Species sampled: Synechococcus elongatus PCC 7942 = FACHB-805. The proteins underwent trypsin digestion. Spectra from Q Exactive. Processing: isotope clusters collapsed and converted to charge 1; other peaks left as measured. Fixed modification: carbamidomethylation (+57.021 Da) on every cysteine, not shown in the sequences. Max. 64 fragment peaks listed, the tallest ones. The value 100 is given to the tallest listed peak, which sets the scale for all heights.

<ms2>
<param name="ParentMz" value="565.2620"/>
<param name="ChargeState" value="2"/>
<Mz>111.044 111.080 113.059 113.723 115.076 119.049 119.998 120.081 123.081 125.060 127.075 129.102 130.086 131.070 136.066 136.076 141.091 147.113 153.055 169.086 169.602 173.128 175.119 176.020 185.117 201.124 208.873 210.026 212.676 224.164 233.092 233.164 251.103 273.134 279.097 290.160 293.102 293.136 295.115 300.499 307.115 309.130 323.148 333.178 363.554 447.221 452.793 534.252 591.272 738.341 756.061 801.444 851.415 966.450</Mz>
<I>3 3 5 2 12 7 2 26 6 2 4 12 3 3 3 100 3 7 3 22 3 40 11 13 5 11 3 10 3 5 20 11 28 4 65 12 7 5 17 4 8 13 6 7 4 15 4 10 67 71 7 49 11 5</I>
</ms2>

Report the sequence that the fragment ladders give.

Precursor neutral mass is 1128.509 Da (m/z 565.2620, charge state 2+).

y ions read from the C-terminal end; the starting point is water plus a proton (19.018):
y1 147.113: +128.095 = K
y ion 333.178: +186.065 = possibly W, or A + D, or E + G (order not shown)
y ion 447.221: +114.043 = maybe N, or G + G
y ion 534.252: +87.031 = S
y ion 591.272: +57.020 = G
y ion 738.341: +147.069 = F
y ion 966.450: +228.109 = possibly D + L/I, or E + V, or M + P (order not shown)
How far from the last y ion to MH+? 163.07 = Y

Reading, N- to C-terminus: Y[gap 228.109]FGS[gap 114.043][gap 186.065]K (unresolved stretches are given as masses).

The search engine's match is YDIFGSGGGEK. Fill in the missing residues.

- DI: calculated 228.111, observed 228.109
- GG: calculated 114.043, observed 114.043
- GE: calculated 186.064, observed 186.065
Its calculated mass is 1128.509 Da, and the precursor gives 1128.509.

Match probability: 0.99
What each peak is: y1 = 147.113, y3 = 333.178, y5 = 447.221, y6 = 534.252, y7 = 591.272, y8 = 738.341, y10 = 966.450, b2 = 279.097, y1-H2O = 129.102, y1-NH3 = 130.086, a2 = 251.103, F immonium = 120.081, Y immonium = 136.076